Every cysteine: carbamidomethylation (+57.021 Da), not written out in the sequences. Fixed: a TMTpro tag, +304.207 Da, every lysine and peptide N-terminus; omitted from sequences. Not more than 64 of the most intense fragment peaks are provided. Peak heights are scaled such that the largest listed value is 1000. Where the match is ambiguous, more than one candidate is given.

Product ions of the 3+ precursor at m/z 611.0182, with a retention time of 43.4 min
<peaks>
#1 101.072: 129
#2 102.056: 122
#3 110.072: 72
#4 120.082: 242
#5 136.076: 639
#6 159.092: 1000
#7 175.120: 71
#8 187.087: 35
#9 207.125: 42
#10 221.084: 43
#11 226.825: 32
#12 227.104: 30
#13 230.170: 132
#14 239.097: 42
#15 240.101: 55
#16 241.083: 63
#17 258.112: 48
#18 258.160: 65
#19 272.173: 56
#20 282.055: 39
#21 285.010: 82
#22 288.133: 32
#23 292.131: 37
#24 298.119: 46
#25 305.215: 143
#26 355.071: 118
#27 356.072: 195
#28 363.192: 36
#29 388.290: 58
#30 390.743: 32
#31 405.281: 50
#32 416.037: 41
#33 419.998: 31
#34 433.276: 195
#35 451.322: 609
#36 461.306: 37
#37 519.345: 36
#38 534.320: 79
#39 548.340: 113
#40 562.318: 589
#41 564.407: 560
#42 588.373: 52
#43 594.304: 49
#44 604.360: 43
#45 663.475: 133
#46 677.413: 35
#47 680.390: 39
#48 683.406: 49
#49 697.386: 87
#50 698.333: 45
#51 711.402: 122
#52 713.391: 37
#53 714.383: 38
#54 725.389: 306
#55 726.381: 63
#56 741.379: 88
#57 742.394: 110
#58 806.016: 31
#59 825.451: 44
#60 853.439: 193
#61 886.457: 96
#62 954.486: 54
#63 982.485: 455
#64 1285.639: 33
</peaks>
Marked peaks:
ion	m/z
imm(Q)	101.072
imm(E)	102.056
imm(Y)	136.076
imm(W)	159.092
YQ internal	292.131
tag ion	305.215
a(1)	405.281
b(1)	433.276
y(1)	451.322
a(2)	534.320
b(2)	562.318
y(2)	564.407
y(3)	663.475
a(3)	697.386
b(3)	725.389
a(4)	825.451
b(4)	853.439
a(5)	954.486
b(5)	982.485
Best match: QEYQEWVIK (very high)
Monoisotopic mass: 1830.0173 Da; Precursor error: +8.5 ppm; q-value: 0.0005; Organism: Mus musculus; Order not fixed by the main ion series: none

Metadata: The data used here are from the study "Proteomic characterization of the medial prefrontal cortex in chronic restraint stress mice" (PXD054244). Sample species: Mus musculus. Sample details: material: medial prefrontal cortex. The proteins underwent trypsin digestion. MS/MS acquired on Orbitrap Fusion Lumos.